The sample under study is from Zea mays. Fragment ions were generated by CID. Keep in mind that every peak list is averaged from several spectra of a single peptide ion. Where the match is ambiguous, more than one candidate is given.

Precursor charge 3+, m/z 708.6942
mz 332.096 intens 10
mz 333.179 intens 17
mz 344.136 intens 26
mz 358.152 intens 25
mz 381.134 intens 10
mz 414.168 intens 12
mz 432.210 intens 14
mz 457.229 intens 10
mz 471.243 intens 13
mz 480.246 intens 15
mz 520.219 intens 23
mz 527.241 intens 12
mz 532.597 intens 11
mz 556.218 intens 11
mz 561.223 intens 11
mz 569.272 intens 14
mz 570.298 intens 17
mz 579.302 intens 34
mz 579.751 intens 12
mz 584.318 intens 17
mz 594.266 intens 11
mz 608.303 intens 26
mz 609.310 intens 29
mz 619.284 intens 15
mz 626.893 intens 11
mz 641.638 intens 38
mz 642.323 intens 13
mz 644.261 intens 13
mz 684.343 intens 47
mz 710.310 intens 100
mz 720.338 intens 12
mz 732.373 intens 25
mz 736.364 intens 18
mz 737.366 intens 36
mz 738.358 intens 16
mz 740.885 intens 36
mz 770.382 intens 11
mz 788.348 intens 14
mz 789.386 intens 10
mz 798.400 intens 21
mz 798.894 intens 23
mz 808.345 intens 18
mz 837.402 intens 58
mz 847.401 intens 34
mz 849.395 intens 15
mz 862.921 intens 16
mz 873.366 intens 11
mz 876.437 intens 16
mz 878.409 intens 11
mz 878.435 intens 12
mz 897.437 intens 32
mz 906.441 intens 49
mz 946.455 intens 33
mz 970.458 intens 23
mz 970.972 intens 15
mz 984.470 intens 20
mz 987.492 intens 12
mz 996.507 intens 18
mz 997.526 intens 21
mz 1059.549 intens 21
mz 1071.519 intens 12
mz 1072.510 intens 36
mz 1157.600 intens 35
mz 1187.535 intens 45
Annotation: 432.210 y4 | 569.272 y5 +H | 897.437 y8 +QSI | 996.507 y9 +V | 684.343 y13 2+ | 740.885 y14 2+ +I | 798.400 y15 2+ +D | 862.921 y16 2+ +E | 906.441 y17 2+ +S | 970.458 y18 2+ +Q | 732.373 y14-NH3 2+ | 789.386 y15-H2O 2+ | 358.152 int(EDI) | 798.894 y15 2+ isotope | 970.972 y18 2+ isotope | 997.526 y9 isotope
Proposed peptide: ALQSEDISNGLVQSIHDAAR
Assignment confidence: 99%
Runners-up: none
Modifications: none | Monoisotopic mass: 2123.0607 Da | Share of listed intensity explained: 28% | Order not shown by the fragments: A1-L2, S8-L11, Q13-I15, D17-R20